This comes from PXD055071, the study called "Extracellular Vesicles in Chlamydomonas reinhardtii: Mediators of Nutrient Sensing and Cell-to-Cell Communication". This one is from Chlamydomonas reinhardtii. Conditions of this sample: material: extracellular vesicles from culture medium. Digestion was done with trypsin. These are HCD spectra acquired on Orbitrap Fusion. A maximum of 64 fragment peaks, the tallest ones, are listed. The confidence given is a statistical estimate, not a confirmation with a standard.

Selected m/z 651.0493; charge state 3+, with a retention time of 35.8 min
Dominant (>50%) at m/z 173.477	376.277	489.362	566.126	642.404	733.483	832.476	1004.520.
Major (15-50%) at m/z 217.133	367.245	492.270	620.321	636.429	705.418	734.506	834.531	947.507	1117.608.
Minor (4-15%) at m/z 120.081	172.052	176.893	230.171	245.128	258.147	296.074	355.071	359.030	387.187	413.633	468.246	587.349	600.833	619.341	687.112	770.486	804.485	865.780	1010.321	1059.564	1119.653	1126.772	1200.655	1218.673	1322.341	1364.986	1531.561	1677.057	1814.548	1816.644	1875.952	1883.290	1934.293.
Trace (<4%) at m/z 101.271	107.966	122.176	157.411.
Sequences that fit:
1. (tmt)-FDQIVN(deam)GLTPFLK(tmt): 99%
Mods: a TMT 6/10/11-plex tag on the N-terminus, deamidation on N6 and a TMT 6/10/11-plex tag on K13
Chemical formula: C87[13C]8H149N17[15N]2O24
Mass error: +1.5 ppm
Share of listed intensity explained: 60%
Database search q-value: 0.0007
Organism: Chlamydomonas reinhardtii
Neutral mass: 1950.126 Da
Explained peaks: 376.277: y1 | 489.362: y2 | 636.429: y3 | 733.483: y4 | 367.245: y4++ | 834.531: y5 | 1119.653: y8 | 492.270: b2 | 620.321: b3 | 832.476: b5 | 947.507: b6 | 1004.520: b7 | 1117.608: b8 | 1218.673: b9 | 1200.655: b9-H2O | 804.485: a5 | 217.133: int(PF-CO) | 245.128: int(PF) | 387.187: int(N(deam)GLT) | 120.081: imm F | 230.171: tag ion